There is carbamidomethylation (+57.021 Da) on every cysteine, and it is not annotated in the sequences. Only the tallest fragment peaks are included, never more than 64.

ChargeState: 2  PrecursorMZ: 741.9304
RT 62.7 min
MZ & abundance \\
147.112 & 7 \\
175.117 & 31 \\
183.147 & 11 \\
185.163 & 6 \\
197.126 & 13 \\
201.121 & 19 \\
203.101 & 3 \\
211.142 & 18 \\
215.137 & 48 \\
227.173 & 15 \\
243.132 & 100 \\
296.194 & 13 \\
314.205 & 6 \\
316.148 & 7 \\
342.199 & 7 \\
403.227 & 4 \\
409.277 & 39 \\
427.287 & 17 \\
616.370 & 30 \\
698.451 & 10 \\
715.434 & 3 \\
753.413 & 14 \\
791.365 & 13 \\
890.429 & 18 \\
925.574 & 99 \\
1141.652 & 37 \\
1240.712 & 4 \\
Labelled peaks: 175.117 y1, 183.147 internal PL-28, 201.121 internal SL, 211.142 internal PL, 215.137 a2, 227.173 internal LL, 243.132 b2, 314.205 a3, 316.148 internal VN(deam)T, 342.199 b3, 616.370 y6, 715.434 y7, 925.574 y9, 1141.652 y11, 1240.712 y12
Proposed peptides:
- LQ(deam)VN(deam)TPLVGASLLR (0.90)
Cleavages seen: 6 of 13 | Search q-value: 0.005 | Source protein: BPI fold-containing family A member 1 (BPIFA1, Q9NP55) | Position in protein: 139-152 | Protein's organism: Homo sapiens | Observed mass: 1481.846 Da | Order not shown by the fragments: L1-Q2, N4-T5, P6-L7, G9-L13

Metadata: Taxonomy: Homo sapiens. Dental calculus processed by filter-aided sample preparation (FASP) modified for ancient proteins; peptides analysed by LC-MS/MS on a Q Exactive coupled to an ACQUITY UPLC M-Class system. Recorded for this sample: material: dental calculus. Digestion enzyme: trypsin. The spectra were recorded on Q Exactive.